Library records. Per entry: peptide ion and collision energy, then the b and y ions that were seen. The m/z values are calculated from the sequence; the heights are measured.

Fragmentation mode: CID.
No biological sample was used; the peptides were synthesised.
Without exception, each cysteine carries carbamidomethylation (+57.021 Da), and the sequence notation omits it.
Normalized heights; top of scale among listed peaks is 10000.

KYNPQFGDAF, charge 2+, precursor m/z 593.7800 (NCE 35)
237.123,1100 y2
292.166,800 b2
316.164,200 b5(2+)
352.150,300 y3
389.698,700 b6(2+)
406.208,6299 b3
409.172,1100 y4
475.722,700 b8(2+)
503.261,800 b4
511.241,4099 b9(2+)
556.240,3701 y5
631.320,3301 b5
684.299,300 y6
778.388,4199 b6
781.352,10000 y7
835.410,600 b7
895.394,800 y8
950.437,2200 b8
1021.474,4700 b9

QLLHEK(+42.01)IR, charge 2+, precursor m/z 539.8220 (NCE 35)
175.119,1600 y1
242.150,2800 b2
246.650,500 b4(2+)
288.203,1100 y2
294.179,300 y4(2+)
355.234,3999 b3
362.709,5698 y5(2+)
396.224,500 b6(2+)
419.251,5000 y6(2+)
452.766,700 b7(2+)
458.309,4399 y3
475.793,4399 y7(2+)
492.293,2000 b4
587.351,7500 y4
621.336,1300 b5
724.410,9600 y5
791.441,400 b6
837.494,10000 y6
904.525,1899 b7
950.578,700 y7

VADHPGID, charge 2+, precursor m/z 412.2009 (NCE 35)
134.045,1400 y1
171.113,3101 b2
247.129,200 y2
286.140,200 b3
289.140,200 b6(2+)
345.682,2400 b7(2+)
362.667,200 y7(2+)
401.203,3301 y4
423.199,1700 b4
520.251,200 b5
538.262,500 y5
577.273,500 b6
653.289,10000 y6
690.357,4600 b7
724.326,3401 y7

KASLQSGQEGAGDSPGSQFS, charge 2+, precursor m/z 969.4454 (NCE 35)
381.177,200 y3
400.255,400 b4
468.209,200 y4
493.749,100 b10(2+)
528.314,700 b5
529.267,100 b11(2+)
615.346,600 b6
622.283,8198 y6
658.807,200 b14(2+)
672.367,400 b7
709.315,3501 y7
735.845,200 b16(2+)
779.361,600 b17(2+)
800.426,2000 b8
824.342,300 y8
843.390,3601 b18(2+)
881.364,2500 y9
916.924,10000 b19(2+)
929.469,3301 b9
952.401,1100 y10
986.490,900 b10
1009.422,2200 y11
1057.527,5000 b11
1114.549,800 b12
1138.465,1300 y12
1229.576,4500 b13
1266.523,200 y13
1316.608,9302 b14
1323.545,700 y14
1410.577,1200 y15
1413.661,100 b15
1470.682,600 b16
1538.635,500 y16
1557.714,1000 b17
1651.719,200 y17
1685.773,100 b18
1738.751,200 y18

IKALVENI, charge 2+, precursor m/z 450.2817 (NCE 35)
132.102,698 y1
242.186,4070 b2
246.145,3838 y2
313.223,581 b3
327.713,233 b6(2+)
375.187,6162 y3
384.734,2209 b7(2+)
393.740,1047 y7(2+)
426.307,7095 b4
474.256,5933 y4
525.376,10000 b5
587.340,465 y5
654.419,4651 b6
658.377,6396 y6
768.461,4534 b7
786.472,930 y7

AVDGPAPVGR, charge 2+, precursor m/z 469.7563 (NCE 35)
171.113,2800 b2
175.119,2800 y1
232.140,1200 y2
286.140,2000 b3
298.679,1600 y6(2+)
327.190,400 y7(2+)
331.209,1200 y3
343.161,3999 b4
384.704,3201 y8(2+)
428.262,7202 y4
434.238,1600 y9(2+)
440.214,1200 b5
499.299,800 y5
511.251,2000 b6
596.352,10000 y6
608.304,400 b7
653.373,4800 y7
707.372,800 b8
764.394,400 b9
768.400,7202 y8

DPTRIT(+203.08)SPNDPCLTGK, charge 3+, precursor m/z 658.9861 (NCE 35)
204.134,400 y2
501.240,100 y9(2+)
675.349,200 y6
886.412,5498 b14(2+)
887.447,10000 b6